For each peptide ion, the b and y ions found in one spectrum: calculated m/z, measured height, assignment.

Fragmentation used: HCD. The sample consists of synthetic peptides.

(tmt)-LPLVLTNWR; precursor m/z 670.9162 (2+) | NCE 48
175.119  679 [y(1)]
343.254  999 [b(1)]
361.198  230 [y(2)]
440.307  120 [b(2)]
475.241  90 [y(3)]
553.391  500 [b(3)]
576.289  140 [y(4)]
652.460  410 [b(4)]
689.373  180 [y(5)]
765.544  70 [b(5)]
788.441  110 [y(6)]
901.525  90 [y(7)]
998.578  260 [y(8)]

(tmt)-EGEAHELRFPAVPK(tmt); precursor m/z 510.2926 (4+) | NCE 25
237.168  739 [y(2)^2+]
286.702  20 [y(3)^2+]
376.276  80 [y(1)]
377.190  80 [b(5)^2+]
384.538  10 [b(8)^3+]
433.561  30 [b(9)^3+]
441.711  50 [b(6)^2+]
465.912  40 [b(10)^3+]
473.328  999 [y(2)]
474.952  50 [y(10)^3+]
489.591  430 [b(11)^3+]
498.631  90 [y(11)^3+]
522.614  649 [b(12)^3+]
545.277  110 [b(3)]
572.397  20 [y(3)]
578.874  60 [y(8)^2+]
616.314  70 [b(4)]
643.395  150 [y(9)^2+]
649.838  30 [b(9)^2+]
711.925  10 [y(10)^2+]
733.883  709 [b(11)^2+]
783.417  490 [b(12)^2+]

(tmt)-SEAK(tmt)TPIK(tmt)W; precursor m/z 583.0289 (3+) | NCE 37
317.202  170 [b(1)]
386.750  20 [y(4)^2+]
437.273  30 [y(5)^2+]
437.774  300 [b(4)^2+]
446.245  320 [b(2)]
488.297  460 [b(5)^2+]
517.282  170 [b(3)]
536.824  30 [b(6)^2+]
562.355  529 [y(2)]
593.366  450 [b(7)^2+]
615.902  120 [y(6)^2+]
651.421  360 [y(7)^2+]
675.439  100 [y(3)]
715.942  190 [y(8)^2+]
772.492  999 [y(4)]
873.540  270 [y(5)]
874.540  210 [b(4)]
975.588  110 [b(5)]
1072.640  30 [b(6)]
1185.724  80 [b(7)]

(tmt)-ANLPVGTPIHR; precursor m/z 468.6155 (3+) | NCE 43
175.119  230 [y(1)]
261.661  40 [y(4)^2+]
301.207  180 [b(1)]
312.178  110 [y(2)]
415.250  999 [b(2)]
425.262  80 [y(3)]
522.315  250 [y(4)]
528.334  869 [b(3)]
623.362  20 [y(5)]
625.387  20 [b(4)]
680.384  200 [y(6)]
724.456  20 [b(5)]
779.452  60 [y(7)]
781.477  30 [b(6)]
876.505  20 [y(8)]

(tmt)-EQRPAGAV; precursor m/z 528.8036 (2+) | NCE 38
118.086  389 [y(1)]
189.123  347 [y(2)]
246.145  111 [y(3)]
359.213  860 [b(1)]
406.235  111 [b(5)^2+]
414.235  527 [y(5)]
434.746  319 [b(6)^2+]
470.264  375 [b(7)^2+]
487.271  361 [b(2)]
570.336  97 [y(6)]
643.372  236 [b(3)]
698.394  999 [y(7)]

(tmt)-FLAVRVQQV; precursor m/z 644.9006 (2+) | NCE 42
118.086  50 [y(1)]
246.145  80 [y(2)]
374.203  50 [y(3)]
377.239  579 [b(1)]
408.768  270 [b(5)^2+]
458.303  30 [b(6)^2+]
473.272  20 [y(4)]
490.323  500 [b(2)]
522.332  160 [b(7)^2+]
561.360  999 [b(3)]
586.361  60 [b(8)^2+]
629.373  80 [y(5)]
660.428  360 [b(4)]
728.441  70 [y(6)]
816.529  20 [b(5)]
912.562  280 [y(8)]
915.598  30 [b(6)]

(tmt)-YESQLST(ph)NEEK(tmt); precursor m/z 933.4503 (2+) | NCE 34
376.276  969 [y(1)]
393.234  589 [b(1)]
505.318  490 [y(2)]
522.276  839 [b(2)]
609.308  280 [b(3)]
634.361  240 [y(3)]
737.367  999 [b(4)]
748.404  749 [y(4)]
850.451  979 [b(5)]
937.483  410 [b(6)]

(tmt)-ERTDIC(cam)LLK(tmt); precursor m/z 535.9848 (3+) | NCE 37
258.161  60 [b(2)^2+]
308.684  20 [b(3)^2+]
359.213  20 [b(1)]
366.198  999 [b(4)^2+]
376.276  420 [y(1)]
381.741  10 [y(4)^2+]
422.740  40 [b(5)^2+]
489.360  460 [y(2)]
502.755  200 [b(6)^2+]
559.297  130 [b(7)^2+]
602.444  210 [y(3)]
615.839  100 [b(8)^2+]
624.371  40 [y(8)^2+]
731.389  80 [b(4)]
762.474  150 [y(4)]
844.473  20 [b(5)]
875.559  190 [y(5)]
990.586  20 [y(6)]
1004.503  20 [b(6)]
1091.633  30 [y(7)]
1117.587  20 [b(7)]
1230.671  20 [b(8)]

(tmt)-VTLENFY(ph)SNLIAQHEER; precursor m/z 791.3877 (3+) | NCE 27
175.119  110 [y(1)]
285.635  30 [y(4)^2+]
304.162  190 [y(2)]
329.239  70 [b(1)]
385.183  220 [y(6)^2+]
430.286  50 [b(2)]
433.204  140 [y(3)]
441.725  250 [y(7)^2+]
498.267  130 [y(8)^2+]
543.370  110 [b(3)]
555.289  70 [y(9)^2+]
570.263  310 [y(4)]
598.805  140 [y(10)^2+]
672.413  280 [b(4)]
698.322  240 [y(5)]
720.319  80 [y(11)^2+]
769.359  999 [y(6)]
793.854  50 [y(12)^2+]
850.875  40 [y(13)^2+]
882.443  549 [y(7)]
933.524  330 [b(6)]
970.479  40 [b(14)^2+]
995.527  130 [y(8)]
1022.462  30 [y(16)^2+]
1035.001  110 [b(15)^2+]
1099.522  60 [b(16)^2+]
1109.570  110 [y(9)]
1176.554  110 [b(7)]
1196.602  150 [y(10)]
1263.586  50 [b(8)]
1377.629  170 [b(9)]
1439.631  60 [y(11)]
1490.713  80 [b(10)]
1603.797  30 [b(11)]

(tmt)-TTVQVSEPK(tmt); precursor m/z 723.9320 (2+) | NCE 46
331.218  460 [b(1)]
376.276  240 [y(1)]
432.266  589 [b(2)]
473.328  999 [y(2)]
531.334  420 [b(3)]
602.371  40 [y(3)]
659.393  589 [b(4)]
689.403  140 [y(4)]
758.461  140 [b(5)]
788.472  40 [y(5)]
845.493  90 [b(6)]
916.530  20 [y(6)]
974.536  30 [b(7)]

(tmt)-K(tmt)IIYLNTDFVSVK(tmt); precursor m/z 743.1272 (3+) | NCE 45
294.218  519 [b(1)^2+]
350.760  809 [b(2)^2+]
376.276  709 [y(1)]
407.302  999 [b(3)^2+]
475.344  410 [y(2)]
488.833  649 [b(4)^2+]
545.375  260 [b(5)^2+]
562.376  729 [y(3)]
587.428  490 [b(1)]
602.397  200 [b(6)^2+]
652.921  30 [b(7)^2+]
661.445  230 [y(4)]
700.512  300 [b(2)]
710.434  220 [b(8)^2+]
808.513  110 [y(5)]
813.596  260 [b(3)]
923.540  50 [y(6)]
976.660  160 [b(4)]
1024.588  30 [y(7)]
1089.744  50 [b(5)]
1138.631  20 [y(8)]
1203.786  40 [b(6)]
1419.861  30 [b(8)]

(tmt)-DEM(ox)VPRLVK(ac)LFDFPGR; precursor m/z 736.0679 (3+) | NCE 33
175.119  70 [y(1)]
329.193  60 [y(3)]
345.197  70 [b(1)]
474.240  60 [b(2)]
476.262  999 [y(4)]
487.252  30 [b(6)^2+]
591.289  30 [y(5)]
621.275  20 [b(3)]
678.381  30 [b(9)^2+]
695.404  10 [y(11)^2+]
720.344  50 [b(4)]
734.923  50 [b(10)^2+]
738.357  60 [y(6)]
743.930  60 [y(12)^2+]
793.464  30 [y(13)^2+]
808.458  30 [b(11)^2+]
851.441  50 [y(7)]
865.971  719 [b(12)^2+]
866.982  250 [y(14)^2+]
931.503  50 [y(15)^2+]
939.505  70 [b(13)^2+]
1016.542  30 [b(15)^2+]
1021.547  40 [y(8)]
1120.615  20 [y(9)]
1185.650  20 [b(8)]
1233.699  20 [y(10)]

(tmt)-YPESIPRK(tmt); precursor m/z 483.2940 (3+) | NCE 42
315.218  150 [y(3)^2+]
371.760  40 [y(4)^2+]
376.276  729 [y(1)]
393.234  999 [b(1)]
415.276  380 [y(5)^2+]
479.798  60 [y(6)^2+]
490.286  50 [b(2)]
528.324  859 [y(7)^2+]
536.803  40 [b(7)^2+]
619.329  589 [b(3)]
629.430  80 [y(3)]
706.361  490 [b(4)]
819.445  90 [b(5)]
829.546  40 [y(5)]
958.588  50 [y(6)]
1055.641  130 [y(7)]

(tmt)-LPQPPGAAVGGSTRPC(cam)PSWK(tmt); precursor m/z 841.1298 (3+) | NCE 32
343.254  889 [b(1)]
376.276  210 [y(1)]
440.307  30 [b(2)]
502.265  10 [y(6)^2+]
562.355  40 [y(2)]
568.366  230 [b(3)]
674.356  10 [y(9)^2+]
702.866  20 [y(10)^2+]
731.377  70 [y(11)^2+]
746.440  80 [y(4)]
759.933  40 [b(14)^2+]
780.911  40 [y(12)^2+]
816.430  50 [y(13)^2+]
851.948  20 [y(14)^2+]
880.459  50 [y(15)^2+]
888.475  20 [b(16)^2+]
928.986  180 [y(16)^2+]
961.567  40 [b(8)]
977.512  999 [y(17)^2+]
1003.523  110 [y(6)]
1041.541  40 [y(18)^2+]
1073.557  30 [b(19)^2+]
1090.068  659 [y(19)^2+]
1461.747  20 [y(11)]